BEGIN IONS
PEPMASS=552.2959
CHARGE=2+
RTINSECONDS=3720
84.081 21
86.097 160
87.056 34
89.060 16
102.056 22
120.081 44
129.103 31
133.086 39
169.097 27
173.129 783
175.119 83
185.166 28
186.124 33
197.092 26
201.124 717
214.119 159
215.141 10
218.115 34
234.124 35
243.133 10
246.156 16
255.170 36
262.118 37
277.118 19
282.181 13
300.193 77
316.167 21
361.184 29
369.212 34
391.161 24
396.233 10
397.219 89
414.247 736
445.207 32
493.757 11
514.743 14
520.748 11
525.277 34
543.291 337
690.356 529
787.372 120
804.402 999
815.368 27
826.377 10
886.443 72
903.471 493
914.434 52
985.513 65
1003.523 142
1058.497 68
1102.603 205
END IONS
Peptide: SLVNFEPAAR 0.99
Molecular formula: C49H78N14O15
Explained intensity: 78%
Backbone bonds with an ion: 6 of 9
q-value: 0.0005
From protein: Pecanex-like protein 1 (PCNX1, Q96RV3)
Species: Homo sapiens
Order taken from the database: S1-L2, N4-F5, P7-A8
Peak annotations:
* 86.097 = imm(L/I)
* 87.056 = imm(N)
* 102.056 = imm(E)
* 120.081 = imm(F)
* 169.097 = PA internal
* 173.129 = a(2)
* 175.119 = y(1)
* 186.124 = VN-CO internal
* 201.124 = b(2)
* 214.119 = VN internal
* 234.124 = NF-CO internal
* 246.156 = y(2)
* 262.118 = NF internal
* 277.118 = FE internal
* 282.181 = b(3)-H2O
* 300.193 = b(3)
* 391.161 = NFE internal
* 396.233 = y(4)-H2O
* 397.219 = y(4)-NH3
* 414.247 = y(4)
* 445.207 = FEPA internal
* 525.277 = y(5)-H2O
* 543.291 = y(5)
* 787.372 = y(7)-NH3
* 804.402 = y(7)
* 886.443 = y(8)-NH3
* 903.471 = y(8)

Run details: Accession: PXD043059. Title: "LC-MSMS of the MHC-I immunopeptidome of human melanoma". Species sampled: Homo sapiens. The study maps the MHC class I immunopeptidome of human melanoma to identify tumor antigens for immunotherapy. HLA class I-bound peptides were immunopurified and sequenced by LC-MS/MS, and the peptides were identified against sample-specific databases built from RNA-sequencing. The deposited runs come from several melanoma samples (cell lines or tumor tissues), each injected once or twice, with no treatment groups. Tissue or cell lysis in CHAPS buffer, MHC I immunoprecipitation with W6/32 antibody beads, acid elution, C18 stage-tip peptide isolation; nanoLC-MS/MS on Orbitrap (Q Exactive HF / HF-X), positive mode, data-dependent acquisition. Sample conditions: extract: MHC class I immunoprecipitated peptides. The analysis was done without digesting the sample with a protease.